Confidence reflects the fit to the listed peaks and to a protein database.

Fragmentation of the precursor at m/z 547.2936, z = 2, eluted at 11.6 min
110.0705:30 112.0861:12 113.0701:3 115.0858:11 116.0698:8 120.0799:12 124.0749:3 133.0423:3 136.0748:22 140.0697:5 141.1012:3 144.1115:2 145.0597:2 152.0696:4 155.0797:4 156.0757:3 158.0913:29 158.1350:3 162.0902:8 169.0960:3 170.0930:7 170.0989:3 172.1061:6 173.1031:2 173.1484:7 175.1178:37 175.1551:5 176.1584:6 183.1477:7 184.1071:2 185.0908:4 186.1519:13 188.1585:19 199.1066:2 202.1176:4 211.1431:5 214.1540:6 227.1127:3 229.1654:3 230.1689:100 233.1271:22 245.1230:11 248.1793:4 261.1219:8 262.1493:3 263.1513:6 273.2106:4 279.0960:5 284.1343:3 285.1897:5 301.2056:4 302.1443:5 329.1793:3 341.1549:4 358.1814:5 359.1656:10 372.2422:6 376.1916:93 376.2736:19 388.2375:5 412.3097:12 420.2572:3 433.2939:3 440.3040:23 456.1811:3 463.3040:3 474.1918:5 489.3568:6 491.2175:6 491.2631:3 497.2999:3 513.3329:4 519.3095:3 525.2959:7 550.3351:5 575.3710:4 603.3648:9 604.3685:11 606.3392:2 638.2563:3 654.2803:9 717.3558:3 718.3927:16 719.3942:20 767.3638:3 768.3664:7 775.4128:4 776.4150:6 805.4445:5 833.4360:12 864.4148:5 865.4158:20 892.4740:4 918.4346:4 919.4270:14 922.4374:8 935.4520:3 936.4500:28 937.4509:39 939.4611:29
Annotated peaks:
* 175.1178 = y(1) +R
* 262.1493 = y(2) +S
* 376.1916 = y(4) +GG
* 491.2175 = y(5) +D
* 654.2803 = y(6) +Y
* 767.3638 = y(7) +L
* 440.3040 = b(2) +(+229.16)-PL
* 603.3648 = b(3) +Y
* 718.3927 = b(4) +D
* 775.4128 = b(5) +G
* 158.0913 = y(1)-NH3
* 245.1230 = y(2)-NH3
* 302.1443 = y(3)-NH3
* 358.1814 = y(4)-H2O
* 359.1656 = y(4)-NH3
* 474.1918 = y(5)-NH3
* 412.3097 = a(2)
* 575.3710 = a(3)
* 112.0861 = immonium R-NH3
* 136.0748 = immonium Y
* 230.1689 = cleaved tag
Top candidate: (+229.16)-PLYDGGSR, 99%
Intensity explained: 42% | Neutral mass: 1092.573 Da | Order not shown by the fragments: none

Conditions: The digestion used trypsin. The fragments were produced by HCD.